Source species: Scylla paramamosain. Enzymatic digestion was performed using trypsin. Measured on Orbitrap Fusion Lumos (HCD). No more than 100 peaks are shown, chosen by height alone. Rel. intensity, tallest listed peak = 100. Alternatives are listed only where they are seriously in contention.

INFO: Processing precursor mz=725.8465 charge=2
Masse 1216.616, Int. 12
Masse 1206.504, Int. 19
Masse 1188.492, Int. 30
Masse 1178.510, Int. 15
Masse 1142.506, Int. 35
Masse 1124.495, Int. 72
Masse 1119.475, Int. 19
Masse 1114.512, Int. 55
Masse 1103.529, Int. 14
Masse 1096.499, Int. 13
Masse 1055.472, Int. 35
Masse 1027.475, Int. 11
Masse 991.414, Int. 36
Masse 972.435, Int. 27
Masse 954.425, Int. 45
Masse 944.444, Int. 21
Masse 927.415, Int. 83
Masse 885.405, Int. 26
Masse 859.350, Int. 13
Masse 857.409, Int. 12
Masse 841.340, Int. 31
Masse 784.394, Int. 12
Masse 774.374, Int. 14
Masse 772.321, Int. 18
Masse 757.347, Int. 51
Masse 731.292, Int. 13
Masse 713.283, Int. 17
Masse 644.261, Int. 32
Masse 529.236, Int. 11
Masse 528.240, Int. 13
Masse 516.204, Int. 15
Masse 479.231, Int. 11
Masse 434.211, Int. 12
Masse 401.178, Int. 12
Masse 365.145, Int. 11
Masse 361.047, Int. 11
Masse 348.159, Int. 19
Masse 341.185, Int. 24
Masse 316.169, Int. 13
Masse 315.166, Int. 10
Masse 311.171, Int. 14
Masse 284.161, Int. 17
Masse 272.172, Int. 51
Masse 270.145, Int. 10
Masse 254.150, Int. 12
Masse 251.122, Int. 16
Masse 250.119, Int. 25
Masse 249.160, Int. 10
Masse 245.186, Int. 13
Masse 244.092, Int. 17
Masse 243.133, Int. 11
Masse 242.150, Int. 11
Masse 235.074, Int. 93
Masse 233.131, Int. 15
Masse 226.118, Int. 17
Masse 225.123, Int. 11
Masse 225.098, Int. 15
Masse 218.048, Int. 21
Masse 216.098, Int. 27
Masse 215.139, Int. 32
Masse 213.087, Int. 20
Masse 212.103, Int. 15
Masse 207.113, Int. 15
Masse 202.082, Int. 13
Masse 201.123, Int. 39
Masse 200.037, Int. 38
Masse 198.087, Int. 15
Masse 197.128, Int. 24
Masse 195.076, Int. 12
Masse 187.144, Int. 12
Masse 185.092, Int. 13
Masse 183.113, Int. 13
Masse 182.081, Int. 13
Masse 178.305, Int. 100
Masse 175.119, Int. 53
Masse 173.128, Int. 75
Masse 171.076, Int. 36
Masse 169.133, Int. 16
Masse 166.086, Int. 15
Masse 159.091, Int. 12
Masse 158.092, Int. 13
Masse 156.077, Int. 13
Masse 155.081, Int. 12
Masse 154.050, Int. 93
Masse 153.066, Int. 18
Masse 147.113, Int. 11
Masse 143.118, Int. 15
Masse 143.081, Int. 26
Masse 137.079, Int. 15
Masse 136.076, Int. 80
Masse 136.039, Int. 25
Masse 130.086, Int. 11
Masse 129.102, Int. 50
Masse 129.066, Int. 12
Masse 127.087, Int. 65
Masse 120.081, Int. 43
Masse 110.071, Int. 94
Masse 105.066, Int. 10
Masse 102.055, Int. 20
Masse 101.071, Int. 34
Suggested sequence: SM[Oxidation]LQDREDQSIL 55%; anything else 45%
Neutral mass: 1449.678 Da
Identified fragments: 101.071: imm(Q), 102.055: imm(E), 171.076: b2-CH4SO+, 235.074: b2+, 245.186: y2+, 284.161: b3-CH4SO+, 348.159: b3+, 479.231: y8-H2O++, 927.415: b8-CH4SO+, 991.414: b8+, 1055.472: b9-CH4SO+, 1103.529: y9+, 1119.475: b9+, 1142.506: b10-CH4SO+, 1178.510: a10+, 1188.492: b10-H2O+, 1206.504: b10+, 1216.616: y10+